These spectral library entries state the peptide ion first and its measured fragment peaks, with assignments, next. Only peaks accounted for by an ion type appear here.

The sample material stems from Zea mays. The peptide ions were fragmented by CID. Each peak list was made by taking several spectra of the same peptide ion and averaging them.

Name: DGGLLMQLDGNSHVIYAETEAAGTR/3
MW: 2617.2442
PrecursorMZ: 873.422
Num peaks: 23
315.1606 20 a(4)
343.1547 48 b(4)
428.2435 21 a(5)
456.2375 70 b(5)
559.2823 17 a(6)
587.2775 41 b(6)
604.2964 21 y(6)
705.3411 23 y(7)
715.3320 31 b(7)
719.3333 20 b(14)++
775.8733 24 b(15)++
834.3825 24 y(8)
838.3949 24 y(16)++
867.4073 17 precursor-H2O+++
895.9087 40 y(17)++
905.4191 26 y(9)
943.4425 10 b(9)
952.4483 42 y(18)++
1007.9675 19 b(19)++
1016.4757 75 y(19)++
1068.4823 28 y(10)
1081.9957 100 y(20)++
1138.5367 55 y(21)++
Confidence in the match: firm

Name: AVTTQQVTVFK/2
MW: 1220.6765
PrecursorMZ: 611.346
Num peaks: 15
294.1767 14 y(2)
355.1933 18 b(4)-H2O
475.7597 15 y(8)++
494.2907 35 y(4)
593.3576 47 y(5)
602.3310 15 precursor-H2O++
629.3131 10 b(6)
703.3981 14 y(6)-H2O
704.3811 23 y(6)-NH3
721.4146 73 y(6)
832.4397 23 y(7)-NH3
849.4707 100 y(7)
910.4864 11 b(9)-H2O
950.5168 65 y(8)
1051.5656 100 y(9)
Confidence in the match: firm

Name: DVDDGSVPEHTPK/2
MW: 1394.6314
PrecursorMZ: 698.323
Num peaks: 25
215.1005 7 b(2)
244.1618 5 y(2)
330.1194 10 b(3)
445.1482 10 b(4)
476.2376 7 y(9)++
482.2666 6 y(4)
533.7502 5 y(10)++
561.2042 5 a(6)
571.1910 21 b(6)-H2O
582.2564 7 y(11)-H2O++
589.1990 18 b(6)
591.2645 33 y(11)++
591.7737 11 y(11)++ isotope
670.2523 14 b(7)-H2O
689.3040 15 precursor-H2O++
690.3464 15 y(6)-H2O
708.3571 100 y(6)
807.4227 22 y(7)
894.4515 10 y(8)
951.4766 26 y(9)
1051.4164 6 b(10)
1066.4954 10 y(10)
1067.5006 13 y(10) isotope
1152.4681 8 b(11)
1181.5277 26 y(11)
Confidence in the match: firm